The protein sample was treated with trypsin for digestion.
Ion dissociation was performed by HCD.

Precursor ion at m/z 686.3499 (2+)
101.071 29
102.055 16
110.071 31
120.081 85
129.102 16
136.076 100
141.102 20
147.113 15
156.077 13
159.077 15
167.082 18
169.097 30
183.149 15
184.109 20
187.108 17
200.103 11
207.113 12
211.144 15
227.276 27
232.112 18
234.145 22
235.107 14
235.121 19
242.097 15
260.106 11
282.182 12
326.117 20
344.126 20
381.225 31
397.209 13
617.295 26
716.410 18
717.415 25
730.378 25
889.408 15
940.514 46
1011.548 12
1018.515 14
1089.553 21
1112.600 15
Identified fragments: 147.113 = y(1) +K | 234.145 = y(2) +S | 397.209 = y(3) +Y | 617.295 = y(5) +GY | 730.378 = y(6) +I | 940.514 = y(8) +PL | 1011.548 = y(9) +A | 1112.600 = y(10) +T | 260.106 = b(2) +QM | 129.102 = y(1)-H2O | 242.097 = b(2)-H2O | 344.126 = b(3)-NH3 | 101.071 = a(1) | 232.112 = a(2) | 282.182 = int(APL) | 136.076 = imm(Y)
Match: QMTAPLIGYYSK
Estimated confidence: probable
Modified residues: none; Formula: C63H98N14O18S; Cleavages seen: 8 of 11; Specificity: one end was not made by the enzyme; Order taken from the database: Q1-M2, P5-L6, G8-Y9